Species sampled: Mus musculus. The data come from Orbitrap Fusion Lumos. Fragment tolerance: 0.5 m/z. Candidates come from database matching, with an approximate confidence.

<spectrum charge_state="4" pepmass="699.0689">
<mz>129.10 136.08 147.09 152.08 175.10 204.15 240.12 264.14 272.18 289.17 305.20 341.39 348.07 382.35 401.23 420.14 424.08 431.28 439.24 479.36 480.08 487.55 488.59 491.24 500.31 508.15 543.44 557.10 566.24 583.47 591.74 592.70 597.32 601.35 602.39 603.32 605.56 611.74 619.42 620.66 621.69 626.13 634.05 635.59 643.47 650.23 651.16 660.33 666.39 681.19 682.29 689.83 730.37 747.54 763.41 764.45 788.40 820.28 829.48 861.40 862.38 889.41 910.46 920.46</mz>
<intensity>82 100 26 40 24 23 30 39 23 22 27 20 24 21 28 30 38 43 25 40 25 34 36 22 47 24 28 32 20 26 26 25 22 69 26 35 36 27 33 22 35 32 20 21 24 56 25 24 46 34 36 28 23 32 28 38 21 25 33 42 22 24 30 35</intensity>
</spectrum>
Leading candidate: SSPS[Phospho]NRPPDGPGHQPAAAKPPS[Phospho]PAQGK
How sure: medium
Alternatives: SS[Phospho]PSNRPPDGPGHQPAAAKPPS[Phospho]PAQGK [very low]
Same sequence; the site is what is uncertain.
Source protein: E3 ubiquitin-protein ligase ZFP91 (Zfp91, Q62511); Taxon: Mus musculus; Neutral mass: 2792.246 Da
Fragment matches (top candidate):
ion	m/z
y1 +K	147.09
y2 +G	204.15
y5 +PAQ	500.31
y7 +PS[Phospho]	764.45
y8 +P	861.40
b2 +SS	175.10
b3 +P	272.18
b4 +S[Phospho]	439.24
y1-H2O	129.10
y7-H3PO4	666.39
y8-H3PO4	763.41
b7-H2O	788.40
b9-H3PO4	920.46
b12-H3PO4²⁺ or y11²⁺	566.24
y8 isotope	862.38